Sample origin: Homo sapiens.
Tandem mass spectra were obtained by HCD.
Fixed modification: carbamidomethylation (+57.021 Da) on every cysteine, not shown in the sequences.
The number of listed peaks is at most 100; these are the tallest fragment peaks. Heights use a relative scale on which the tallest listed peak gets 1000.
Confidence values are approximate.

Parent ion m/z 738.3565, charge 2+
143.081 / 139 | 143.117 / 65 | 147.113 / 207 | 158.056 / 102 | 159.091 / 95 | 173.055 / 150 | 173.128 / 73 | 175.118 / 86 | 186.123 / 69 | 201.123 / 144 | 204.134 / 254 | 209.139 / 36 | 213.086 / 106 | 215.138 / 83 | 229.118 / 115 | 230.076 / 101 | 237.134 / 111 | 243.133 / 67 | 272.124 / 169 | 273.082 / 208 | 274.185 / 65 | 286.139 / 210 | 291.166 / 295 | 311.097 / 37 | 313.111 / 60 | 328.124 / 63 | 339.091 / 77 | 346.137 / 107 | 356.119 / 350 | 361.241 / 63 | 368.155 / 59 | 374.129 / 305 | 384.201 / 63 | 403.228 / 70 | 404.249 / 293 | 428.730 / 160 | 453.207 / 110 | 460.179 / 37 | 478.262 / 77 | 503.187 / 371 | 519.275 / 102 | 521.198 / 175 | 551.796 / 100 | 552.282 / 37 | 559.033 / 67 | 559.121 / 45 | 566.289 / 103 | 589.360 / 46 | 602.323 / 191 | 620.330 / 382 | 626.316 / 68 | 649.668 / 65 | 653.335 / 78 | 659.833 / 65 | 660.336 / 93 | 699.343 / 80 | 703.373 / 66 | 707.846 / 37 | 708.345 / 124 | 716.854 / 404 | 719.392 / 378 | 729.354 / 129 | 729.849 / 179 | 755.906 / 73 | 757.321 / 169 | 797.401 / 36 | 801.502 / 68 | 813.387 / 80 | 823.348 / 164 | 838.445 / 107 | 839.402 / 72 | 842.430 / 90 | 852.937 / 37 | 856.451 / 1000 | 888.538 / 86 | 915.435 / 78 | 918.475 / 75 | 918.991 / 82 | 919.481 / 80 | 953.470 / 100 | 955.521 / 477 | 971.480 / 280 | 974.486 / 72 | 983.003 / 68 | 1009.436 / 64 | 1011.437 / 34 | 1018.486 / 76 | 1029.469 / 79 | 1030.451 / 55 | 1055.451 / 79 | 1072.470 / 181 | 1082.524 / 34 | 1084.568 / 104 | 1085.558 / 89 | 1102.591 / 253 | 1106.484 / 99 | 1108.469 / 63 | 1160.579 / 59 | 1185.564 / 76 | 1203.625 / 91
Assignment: (carb)-NDTFVHVTDLSGK
Probability: 99%
Elemental formula: C63H98N18O23; Mass error: -4.6 ppm; Matched intensity: 61%; Protein match: Small ribosomal subunit protein uS11 (RPS14, P62263); Residues: 38-50; Protein's organism: Homo sapiens; Neutral mass: 1474.698 Da
Fragment assignments: 147.113 -> y(1)+ +K | 204.134 -> y(2)+ +G | 291.166 -> y(3)+ +S | 404.249 -> y(4)+ +L | 519.275 -> y(5)+ +D | 620.330 -> y(6)+ +T | 719.392 -> y(7)+ +V | 856.451 -> y(8)+ +H | 428.730 -> y(8)++ | 955.521 -> y(9)+ +V | 478.262 -> y(9)++ | 1102.591 -> y(10)+ +F | 551.796 -> y(10)++ | 1203.625 -> y(11)+ +T | 602.323 -> y(11)++ | 659.833 -> y(12)++ +D | 158.056 -> b(1)+ +(carb)-N | 273.082 -> b(2)+ +D | 374.129 -> b(3)+ +T | 521.198 -> b(4)+ +F | 757.321 -> b(6)+ +VH | 1072.470 -> b(9)+ +VTD | 1185.564 -> b(10)+ +L | 186.123 -> y(2)-H2O+ | 838.445 -> y(8)-H2O+ | 1084.568 -> y(10)-H2O+ | 1085.558 -> y(10)-NH3+ | 356.119 -> b(3)-H2O+ | 503.187 -> b(4)-H2O+ | 1055.451 -> b(9)-NH3+ | 346.137 -> a(3)+ | 729.354 -> parent-H2O++ | 729.849 -> parent-NH3++ | 173.128 -> int. VT-CO | 201.123 -> int. VT | 209.139 -> int. VH-CO | 229.118 -> int. DL | 237.134 -> int. VH | 384.201 -> int. FVH | 453.207 -> int. HVTD | 660.336 -> y(12)++ iso1